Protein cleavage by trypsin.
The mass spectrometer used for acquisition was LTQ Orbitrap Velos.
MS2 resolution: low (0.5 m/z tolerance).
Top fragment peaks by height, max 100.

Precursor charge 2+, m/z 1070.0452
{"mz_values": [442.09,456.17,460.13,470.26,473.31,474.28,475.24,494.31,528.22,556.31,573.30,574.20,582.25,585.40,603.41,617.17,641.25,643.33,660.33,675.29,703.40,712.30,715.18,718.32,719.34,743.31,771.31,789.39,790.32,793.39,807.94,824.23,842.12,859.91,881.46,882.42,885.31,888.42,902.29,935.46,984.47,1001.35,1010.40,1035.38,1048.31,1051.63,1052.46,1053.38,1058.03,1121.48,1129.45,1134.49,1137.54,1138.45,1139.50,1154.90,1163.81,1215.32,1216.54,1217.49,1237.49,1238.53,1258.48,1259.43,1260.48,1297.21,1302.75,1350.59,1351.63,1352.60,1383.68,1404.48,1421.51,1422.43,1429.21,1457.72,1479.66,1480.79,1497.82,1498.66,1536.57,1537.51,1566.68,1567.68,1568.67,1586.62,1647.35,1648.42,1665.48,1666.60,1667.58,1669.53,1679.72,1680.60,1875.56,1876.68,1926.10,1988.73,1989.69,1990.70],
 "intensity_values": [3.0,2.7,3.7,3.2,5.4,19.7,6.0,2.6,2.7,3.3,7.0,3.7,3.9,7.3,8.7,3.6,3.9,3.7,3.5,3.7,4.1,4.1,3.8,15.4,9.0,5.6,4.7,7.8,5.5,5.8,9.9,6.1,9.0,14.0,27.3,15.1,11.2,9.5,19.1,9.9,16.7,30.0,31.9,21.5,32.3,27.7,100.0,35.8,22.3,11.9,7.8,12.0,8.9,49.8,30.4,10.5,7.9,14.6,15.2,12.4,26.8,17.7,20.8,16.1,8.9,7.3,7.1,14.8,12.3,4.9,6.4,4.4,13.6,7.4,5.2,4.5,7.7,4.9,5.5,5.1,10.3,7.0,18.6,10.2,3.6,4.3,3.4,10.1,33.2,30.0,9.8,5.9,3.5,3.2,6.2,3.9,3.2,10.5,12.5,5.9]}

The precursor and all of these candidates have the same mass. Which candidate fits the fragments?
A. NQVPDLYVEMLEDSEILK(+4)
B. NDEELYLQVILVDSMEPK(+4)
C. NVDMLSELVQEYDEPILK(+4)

Best fit: C

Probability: 99%
Fragment ions: 474.28 is y4 | 603.41 is y5 | 718.32 is y6 | 881.46 is y7 | 1010.40 is y8 | 1138.45 is y9 | 1237.49 is y10 | 1350.59 is y11 | 1479.66 is y12 | 1566.68 is y13 | 1679.72 is y14 | 460.13 is b4 | 902.29 is b8 | 1001.35 is b9 | 1129.45 is b10 | 1258.48 is b11 | 1421.51 is b12 | 1536.57 is b13 | 1665.48 is b14 | 1988.73 is b17 | 456.17 is y4-H2O | 1121.48 is y9-NH3 | 442.09 is b4-H2O | 771.31 is b7-H2O | 885.31 is b8-NH3 | 1404.48 is b12-NH3 | 475.24 is y4 iso1 | 719.34 is y6 iso1 | 882.42 is y7 iso1 | 1139.50 is y9 iso1 | 1238.53 is y10 iso1 | 1259.43 is b11 iso1 | 1351.63 is y11 iso1 | 1422.43 is b12 iso1 | 1480.79 is y12 iso1 | 1537.51 is b13 iso1 | 1567.68 is y13 iso1 | 1666.60 is b14 iso1 | 1680.60 is y14 iso1 | 1989.69 is b17 iso1